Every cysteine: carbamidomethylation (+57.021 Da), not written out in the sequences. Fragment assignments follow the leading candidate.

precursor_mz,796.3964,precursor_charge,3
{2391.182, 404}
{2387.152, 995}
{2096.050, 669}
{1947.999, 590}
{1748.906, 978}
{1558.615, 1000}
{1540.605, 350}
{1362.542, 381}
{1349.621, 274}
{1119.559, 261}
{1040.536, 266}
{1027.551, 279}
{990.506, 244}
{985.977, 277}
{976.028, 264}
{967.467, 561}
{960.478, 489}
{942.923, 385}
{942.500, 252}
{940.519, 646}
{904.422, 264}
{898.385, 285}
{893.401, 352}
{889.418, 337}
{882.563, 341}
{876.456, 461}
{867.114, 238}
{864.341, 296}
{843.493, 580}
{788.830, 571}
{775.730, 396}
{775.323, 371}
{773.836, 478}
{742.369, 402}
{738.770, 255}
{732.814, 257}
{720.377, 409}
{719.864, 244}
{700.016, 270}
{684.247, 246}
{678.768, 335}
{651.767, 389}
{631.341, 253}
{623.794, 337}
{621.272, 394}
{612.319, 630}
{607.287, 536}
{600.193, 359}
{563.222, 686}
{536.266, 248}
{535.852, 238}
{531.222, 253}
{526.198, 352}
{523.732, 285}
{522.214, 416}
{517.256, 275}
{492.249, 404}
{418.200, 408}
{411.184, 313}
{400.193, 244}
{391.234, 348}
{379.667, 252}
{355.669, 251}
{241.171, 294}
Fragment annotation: 391.234 (y3+) | 940.519 (y8+) | 1027.551 (y9+) | 1748.906 (y15+) | 2096.050 (y18+) | 526.198 (b4+) | 889.418 (b7+) | 623.794 (b10++) | 621.272 (b5-H2O+) | 379.667 (b6-H2O++) | 2387.152 (parent+)
Plausible peptides:
* YQM[Oxidation]SIHLLEDNSEAHVLLMK: 0.90
Share of listed intensity explained: 22%
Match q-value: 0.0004
From protein: Sodium/potassium-transporting ATPase subunit alpha-4 (Atp1a4, Q9WV27)
Taxon: Mus musculus
Order not shown by the fragments: Y1-Q2, M3-S4, H6-L7, L8-D10, E13-L17, L18-K20

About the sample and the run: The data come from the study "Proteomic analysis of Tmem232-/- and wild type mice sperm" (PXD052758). Species: Mus musculus. Recorded for this sample: material: sperm from caudal epididymis; time: 8 weeks old; multiplexed genotypes: Tmem232 knockout and wild type. enzyme=trypsin. The mass spectrometer was timsTOF Pro. Where isotope peaks gave a fragment's charge, it was converted to its singly charged m/z.